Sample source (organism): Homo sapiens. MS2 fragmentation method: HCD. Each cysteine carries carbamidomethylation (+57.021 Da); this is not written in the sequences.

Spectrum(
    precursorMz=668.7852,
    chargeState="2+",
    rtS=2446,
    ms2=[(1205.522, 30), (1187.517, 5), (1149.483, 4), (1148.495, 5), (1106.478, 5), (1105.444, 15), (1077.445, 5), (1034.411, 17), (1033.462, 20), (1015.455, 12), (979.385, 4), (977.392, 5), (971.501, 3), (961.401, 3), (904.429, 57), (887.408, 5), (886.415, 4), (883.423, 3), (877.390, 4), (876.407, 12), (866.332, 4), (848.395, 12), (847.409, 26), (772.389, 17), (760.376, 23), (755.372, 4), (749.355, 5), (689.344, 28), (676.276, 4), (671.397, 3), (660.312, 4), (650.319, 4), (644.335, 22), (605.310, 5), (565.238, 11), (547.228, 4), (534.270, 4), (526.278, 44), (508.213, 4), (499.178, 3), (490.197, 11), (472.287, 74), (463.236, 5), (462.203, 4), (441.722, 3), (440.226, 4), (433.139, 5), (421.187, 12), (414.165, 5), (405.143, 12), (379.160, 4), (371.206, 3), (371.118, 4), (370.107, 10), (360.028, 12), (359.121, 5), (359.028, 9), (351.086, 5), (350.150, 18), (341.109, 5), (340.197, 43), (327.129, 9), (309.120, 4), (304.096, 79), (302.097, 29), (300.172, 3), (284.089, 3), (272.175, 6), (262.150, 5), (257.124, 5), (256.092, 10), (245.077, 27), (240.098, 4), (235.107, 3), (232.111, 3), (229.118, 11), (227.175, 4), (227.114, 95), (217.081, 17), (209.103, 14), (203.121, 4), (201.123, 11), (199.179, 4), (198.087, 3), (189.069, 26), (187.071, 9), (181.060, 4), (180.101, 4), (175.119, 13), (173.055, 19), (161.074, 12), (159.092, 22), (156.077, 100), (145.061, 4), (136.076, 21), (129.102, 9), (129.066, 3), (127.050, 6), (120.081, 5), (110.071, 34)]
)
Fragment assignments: H immonium (110.071); int(GS-H2O) (127.050); Y immonium (136.076); int(GS) (145.061); y1 (156.077); W immonium (159.092); a2 (161.074); int(GD) (173.055); int(EG) (187.071); b2 (189.069); y2-H2O (209.103); int(DE-CO) (217.081); y2 (227.114); int(AY) (235.107); int(DE) (245.077); int(WI-CO) (272.175); int(GDE-H2O) (284.089); int(WI) (300.172); int(GDE) (302.097); b3 (304.096); y3 (340.197); int(YW) (350.150); int(GDEG) (359.121); int(WIA) (371.206); int(GSAY) (379.160); a4 (405.143); int(AYW) (421.187); b4 (433.139); int(YWI) (463.236); y4 (526.278); int(AYWI) (534.270); y5 (689.344); y6 (760.376); y7 (847.409); y8-H2O (886.415); y8 (904.429); y9-H2O (1015.455); y10 (1148.495); y11-H2O (1187.517); y11 (1205.522)
Sequences that fit:
1. MGDEGSAYWIAH, very high
Modified residues: none | Calculated monoisotopic mass: 1335.5554 Da | Mass error: +0.3 ppm | Share of listed intensity explained: 65% | Measured neutral mass: 1335.556 Da